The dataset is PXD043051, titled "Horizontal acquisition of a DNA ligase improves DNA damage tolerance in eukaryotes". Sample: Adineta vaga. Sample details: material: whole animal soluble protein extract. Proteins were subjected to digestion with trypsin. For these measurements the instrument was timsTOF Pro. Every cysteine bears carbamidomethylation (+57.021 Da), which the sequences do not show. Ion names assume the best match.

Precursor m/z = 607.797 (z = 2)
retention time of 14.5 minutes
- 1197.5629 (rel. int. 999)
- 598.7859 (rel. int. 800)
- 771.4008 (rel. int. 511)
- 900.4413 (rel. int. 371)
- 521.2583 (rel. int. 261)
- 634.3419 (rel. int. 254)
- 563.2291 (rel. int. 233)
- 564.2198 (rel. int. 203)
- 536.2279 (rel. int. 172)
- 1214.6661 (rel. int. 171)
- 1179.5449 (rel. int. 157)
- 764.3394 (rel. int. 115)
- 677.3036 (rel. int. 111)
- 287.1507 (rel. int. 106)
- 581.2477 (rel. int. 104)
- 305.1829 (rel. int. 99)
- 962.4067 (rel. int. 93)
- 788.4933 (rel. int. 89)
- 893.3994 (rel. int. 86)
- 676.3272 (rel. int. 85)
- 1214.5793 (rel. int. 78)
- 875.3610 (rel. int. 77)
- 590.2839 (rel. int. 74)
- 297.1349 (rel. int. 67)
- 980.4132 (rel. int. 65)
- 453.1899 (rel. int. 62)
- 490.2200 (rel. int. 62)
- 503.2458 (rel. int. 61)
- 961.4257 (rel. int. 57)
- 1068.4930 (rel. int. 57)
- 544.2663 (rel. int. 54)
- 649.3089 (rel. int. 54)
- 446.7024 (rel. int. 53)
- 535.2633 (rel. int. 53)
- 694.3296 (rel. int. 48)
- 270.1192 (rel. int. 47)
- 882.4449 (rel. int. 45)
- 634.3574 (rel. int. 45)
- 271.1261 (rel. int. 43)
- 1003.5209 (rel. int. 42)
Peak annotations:
305.1829,y3 +SAK
521.2583,y5 +SE
634.3419,y6 +I
771.4008,y7 +H
900.4413,y8 +E
581.2477,b4
694.3296,b5 +I
503.2458,y5-18
297.1349,b2-18
564.2198,b4-17
676.3272,b5-18
677.3036,b5-17
764.3394,b6-17
446.7024,b7-18(2+)
980.4132,b8-17
490.2200,b8-18(2+)
287.1507,a2
598.7859,p-18(2+)
1214.5793,p
453.1899,internal-WEH
Likeliest peptide: QWEHISESAK
Estimated confidence: near certain
Competing matches: n/a
Modifications: none
Elemental formula: C53H79N15O18
Share of listed intensity explained: 57%
Bonds covered: 5 of 9
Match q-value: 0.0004
Observed mass: 1213.579 Da